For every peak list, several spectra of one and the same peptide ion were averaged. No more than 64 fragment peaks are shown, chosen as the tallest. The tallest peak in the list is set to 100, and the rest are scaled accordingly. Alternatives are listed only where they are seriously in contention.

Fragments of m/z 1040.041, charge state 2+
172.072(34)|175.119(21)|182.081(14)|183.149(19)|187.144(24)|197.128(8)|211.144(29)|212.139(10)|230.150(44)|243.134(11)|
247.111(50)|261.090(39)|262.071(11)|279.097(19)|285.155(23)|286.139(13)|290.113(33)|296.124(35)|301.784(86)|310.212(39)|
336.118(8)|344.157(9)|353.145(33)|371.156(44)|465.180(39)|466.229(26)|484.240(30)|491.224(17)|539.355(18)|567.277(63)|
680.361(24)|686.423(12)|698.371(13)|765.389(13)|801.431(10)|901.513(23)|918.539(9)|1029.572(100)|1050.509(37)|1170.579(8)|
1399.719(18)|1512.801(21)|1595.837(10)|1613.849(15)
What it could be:
* TKPIVFSGAQPSGELTIGNY (99%)
Chemical formula: C94H147N23O30
Calculated mass: 2078.0684 Da
Matched intensity: 66%
Backbone bonds with an ion: 11 of 19
Species: Escherichia coli
Residues the ladder does not order: T1-K2, P3-V5, S7-A9, P11-E14
Explained peaks:
182.081	y1 +Y
296.124	y2 +N
353.145	y3 +G
466.229	y4 +I
567.277	y5 +T
680.361	y6 +L
1050.509	y10
230.150	b2 +TK
539.355	b5 +PIV
686.423	b6 +F
901.513	b9 +SGA
1029.572	b10 +Q
1399.719	b14
1512.801	b15 +L
1613.849	b16 +T
279.097	y2-NH3
336.118	y3-NH3
212.139	b2-H2O
1595.837	b16-H2O
172.072	int(GN)
183.149	int(PI-CO)
211.144	int(PI)
243.134	int(EL)
285.155	int(IGN)
310.212	int(PIV)
344.157	int(SGAQ)
371.156	int(PSGE)
484.240	int(PSGEL)

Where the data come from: Material from Escherichia coli was analysed. Spectra were acquired by HCD fragmentation.